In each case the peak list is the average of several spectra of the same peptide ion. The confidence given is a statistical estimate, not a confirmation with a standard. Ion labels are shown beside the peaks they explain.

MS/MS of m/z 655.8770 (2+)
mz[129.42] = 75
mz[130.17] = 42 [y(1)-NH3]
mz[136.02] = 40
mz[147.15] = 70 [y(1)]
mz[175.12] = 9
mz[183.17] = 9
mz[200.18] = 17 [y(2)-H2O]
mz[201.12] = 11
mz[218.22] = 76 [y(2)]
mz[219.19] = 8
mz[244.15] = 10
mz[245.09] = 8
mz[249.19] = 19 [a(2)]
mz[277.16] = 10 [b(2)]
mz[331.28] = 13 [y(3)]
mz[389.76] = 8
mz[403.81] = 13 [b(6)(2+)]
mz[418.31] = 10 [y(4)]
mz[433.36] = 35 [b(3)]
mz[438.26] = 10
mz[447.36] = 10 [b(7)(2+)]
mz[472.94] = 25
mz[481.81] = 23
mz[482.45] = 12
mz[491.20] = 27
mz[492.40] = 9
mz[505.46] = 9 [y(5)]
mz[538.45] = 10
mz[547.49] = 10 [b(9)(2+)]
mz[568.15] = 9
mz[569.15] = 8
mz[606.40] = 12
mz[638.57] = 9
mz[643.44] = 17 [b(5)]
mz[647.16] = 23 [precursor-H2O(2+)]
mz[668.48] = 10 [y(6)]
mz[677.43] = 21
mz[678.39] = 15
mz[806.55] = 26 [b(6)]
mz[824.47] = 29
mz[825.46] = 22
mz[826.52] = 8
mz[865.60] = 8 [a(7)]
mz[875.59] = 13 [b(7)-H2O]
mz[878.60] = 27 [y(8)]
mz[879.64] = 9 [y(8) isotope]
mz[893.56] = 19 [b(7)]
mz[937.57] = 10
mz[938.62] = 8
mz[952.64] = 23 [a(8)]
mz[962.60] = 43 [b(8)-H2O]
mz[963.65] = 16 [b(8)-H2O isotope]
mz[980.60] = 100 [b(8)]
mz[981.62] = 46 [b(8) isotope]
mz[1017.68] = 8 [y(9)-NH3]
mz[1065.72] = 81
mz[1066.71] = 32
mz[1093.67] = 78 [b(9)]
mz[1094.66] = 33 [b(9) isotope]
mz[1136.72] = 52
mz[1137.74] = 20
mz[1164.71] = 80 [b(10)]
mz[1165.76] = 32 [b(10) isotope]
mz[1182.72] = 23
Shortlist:
1) YLRPLYSSLAK (confidence 0.99)
Formula: C62H99N15O16; Share of listed intensity explained: 59%; Bond coverage: 8 of 10; Residues the ladder does not order: Y1-L2, P4-L5

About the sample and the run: Organism: Zea mays. Fragmentation method: HCD. Expect fragment mass errors of up to 0.5 m/z.